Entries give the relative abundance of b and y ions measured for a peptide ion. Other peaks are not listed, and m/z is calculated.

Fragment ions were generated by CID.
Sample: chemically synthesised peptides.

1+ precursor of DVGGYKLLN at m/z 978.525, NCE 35
329.146 2 b4
487.324 7 y4
492.209 22 b5
620.304 10 b6
650.387 2 y5
707.409 4 y6
733.388 60 b7
764.430 12 y7
846.472 100 b8
863.499 23 y8

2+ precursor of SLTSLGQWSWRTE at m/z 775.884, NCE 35
249.108 12 y2
302.171 6 b3
389.203 2 b4
405.209 51 y3
432.704 1 y6^2
496.733 2 y7^2
502.287 13 b5
525.244 2 y8^2
559.309 6 b6
581.786 4 y9^2
591.289 47 y4
625.302 8 y10^2
651.833 29 b11^2
675.826 54 y11^2
678.321 68 y5
687.367 14 b7
702.357 43 b12^2
732.367 4 y12^2
864.400 56 y6
873.446 24 b8
960.479 19 b9
992.458 20 y7
1049.480 100 y8
1146.558 23 b10
1162.564 13 y9
1249.596 16 y10
1302.659 48 b11
1350.644 5 y11
1403.707 2 b12

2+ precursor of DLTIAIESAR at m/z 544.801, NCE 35
175.119 2 y1
229.118 15 b2
246.156 12 y2
330.166 24 b3
333.188 30 y3
430.745 19 y8^2
443.250 29 b4
462.231 45 y4
487.287 2 y9^2
514.287 40 b5
575.315 55 y5
627.371 25 b6
646.352 100 y6
756.414 17 b7
759.436 36 y7
843.446 12 b8
860.484 37 y8
914.483 4 b9

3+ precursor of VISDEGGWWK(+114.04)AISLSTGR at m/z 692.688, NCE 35
213.160 5 b2
232.140 2 y2
300.192 3 b3
333.188 8 y3
367.214 2 y7^2
402.732 1 y8^2
415.219 2 b4
420.220 36 y4
523.801 6 y9^2
533.304 25 y5
544.261 6 b5
601.283 3 b6
616.841 7 y10^2
620.336 68 y6
636.804 5 b10^2
658.304 6 b7
672.323 21 b11^2
709.881 1 y11^2
728.865 10 b12^2
733.420 18 y7
738.391 4 y12^2
766.902 17 y13^2
772.381 17 b13^2
804.457 15 y8
828.923 7 b14^2
831.423 10 y14^2
844.384 12 b8
872.439 5 b15^2
888.937 4 y15^2
922.963 5 b16^2
932.453 100 y16^2
951.473 2 b17^2
988.995 3 y17^2
1030.463 9 b9
1343.638 2 b11